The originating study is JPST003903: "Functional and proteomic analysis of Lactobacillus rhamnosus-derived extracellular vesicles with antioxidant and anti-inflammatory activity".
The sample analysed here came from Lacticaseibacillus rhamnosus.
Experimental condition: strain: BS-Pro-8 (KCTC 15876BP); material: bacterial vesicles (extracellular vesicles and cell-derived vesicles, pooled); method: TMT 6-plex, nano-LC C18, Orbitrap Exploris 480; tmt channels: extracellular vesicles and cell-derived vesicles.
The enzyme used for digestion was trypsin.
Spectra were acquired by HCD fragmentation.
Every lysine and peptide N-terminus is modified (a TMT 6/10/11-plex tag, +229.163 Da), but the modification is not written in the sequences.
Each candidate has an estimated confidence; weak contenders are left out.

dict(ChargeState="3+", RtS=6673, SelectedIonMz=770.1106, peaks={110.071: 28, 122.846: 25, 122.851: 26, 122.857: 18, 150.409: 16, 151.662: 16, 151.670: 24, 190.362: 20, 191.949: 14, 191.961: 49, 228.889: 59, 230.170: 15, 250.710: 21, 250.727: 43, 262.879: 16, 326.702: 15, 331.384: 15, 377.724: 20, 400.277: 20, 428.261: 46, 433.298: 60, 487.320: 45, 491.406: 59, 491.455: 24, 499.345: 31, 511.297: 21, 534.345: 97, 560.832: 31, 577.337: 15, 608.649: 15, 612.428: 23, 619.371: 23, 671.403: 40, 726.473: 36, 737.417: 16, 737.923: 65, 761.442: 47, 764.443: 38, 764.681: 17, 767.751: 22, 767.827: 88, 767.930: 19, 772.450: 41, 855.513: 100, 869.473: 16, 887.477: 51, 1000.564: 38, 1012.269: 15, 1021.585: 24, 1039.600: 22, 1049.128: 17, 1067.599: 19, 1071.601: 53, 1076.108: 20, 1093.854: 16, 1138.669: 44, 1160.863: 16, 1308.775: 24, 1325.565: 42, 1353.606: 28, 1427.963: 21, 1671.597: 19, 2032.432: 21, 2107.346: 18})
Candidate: GIVLNEPSVVAIDTHTGK
Certainty: 0.90
Competing matches: none
Modified residues: only the fixed ones
Molecular formula: C97[13C]8H176N24[15N]2O31
Error: -4.5 ppm
Explained intensity: 41%
Bond coverage: 14 of 17
Assignments:
110.071	imm H
230.170	tag ion
377.724	y5-H2O^2+
400.277	b2
433.298	y2
499.345	b3
534.345	y3
612.428	b4
671.403	y4
726.473	b5
764.443	precursor-NH3^3+
772.450	y5
855.513	b6
869.473	y6-H2O
887.477	y6
1000.564	y7
1021.585	b8-H2O
1039.600	b8
1071.601	y8
1138.669	b9
1308.775	b11